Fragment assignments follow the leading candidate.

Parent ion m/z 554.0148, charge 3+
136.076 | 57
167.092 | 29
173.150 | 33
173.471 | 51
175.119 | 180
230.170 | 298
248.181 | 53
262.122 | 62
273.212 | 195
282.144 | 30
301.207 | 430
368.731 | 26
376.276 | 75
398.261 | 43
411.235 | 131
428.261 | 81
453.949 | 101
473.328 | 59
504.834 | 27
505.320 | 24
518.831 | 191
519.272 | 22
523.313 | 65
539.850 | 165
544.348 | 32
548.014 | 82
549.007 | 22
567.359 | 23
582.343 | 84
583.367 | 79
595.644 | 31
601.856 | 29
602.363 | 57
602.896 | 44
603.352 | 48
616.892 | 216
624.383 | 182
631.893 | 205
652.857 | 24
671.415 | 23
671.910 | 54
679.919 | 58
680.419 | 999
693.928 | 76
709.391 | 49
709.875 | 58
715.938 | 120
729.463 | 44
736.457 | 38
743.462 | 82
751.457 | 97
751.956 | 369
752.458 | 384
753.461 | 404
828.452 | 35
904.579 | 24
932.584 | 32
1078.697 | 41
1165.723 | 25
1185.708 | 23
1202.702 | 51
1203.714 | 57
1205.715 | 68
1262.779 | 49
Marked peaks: 175.119 = y1 +R, 428.261 = y4 +PGV, 624.383 = y6 +PV, 1078.697 = y8 +PK(+229.16), 539.850 = y8++, 1165.723 = y9 +S, 583.367 = y9++, 1262.779 = y10 +P, 631.893 = y10++, 680.419 = y11++ +P, 453.949 = y11+++, 301.207 = b1 +(+229.16)-A, 398.261 = b2 +P, 582.343 = b4 +PS, 518.831 = b6++ +PK(+229.16), 567.359 = b7++ +P, 616.892 = b8++ +V, 693.928 = b10++ +PG, 743.462 = b11++ +V, 411.235 = y4-NH3, 671.415 = y11-H2O++, 671.910 = y11-NH3++, 273.212 = a1, 548.014 = parent-H2O+++, 282.144 = internal-PPS, 736.457 = internal-PPSPK(+229.16), 230.170 = cleaved tag
Putative peptide: (+229.16)-APPSPK(+229.16)PVPGVR
Confidence: high
PTMs: a TMT 6/10/11-plex tag on the N-terminus and a TMT 6/10/11-plex tag on K6; Calculated mass: 1659.0238 Da; Mass error: -0.7 ppm; Bonds covered: 9 of 11; Stretches of unproven order: P5-K6, P9-G10

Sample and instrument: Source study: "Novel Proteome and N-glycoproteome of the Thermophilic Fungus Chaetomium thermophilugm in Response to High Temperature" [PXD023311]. Derived from Thermochaetoides thermophila. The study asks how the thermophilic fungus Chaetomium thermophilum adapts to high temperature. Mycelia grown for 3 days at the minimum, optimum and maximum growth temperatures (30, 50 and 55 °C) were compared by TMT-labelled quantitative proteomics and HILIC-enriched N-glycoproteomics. The sample: strain: CGMCC 3.17990; material: mycelium; medium: CCM medium; time: 3 days growth; temperature: 30, 50 and 55 °C mixed in one TMT set; fraction: 15. The protein sample was treated with trypsin for digestion. Spectra were recorded on Q Exactive Plus using HCD fragmentation.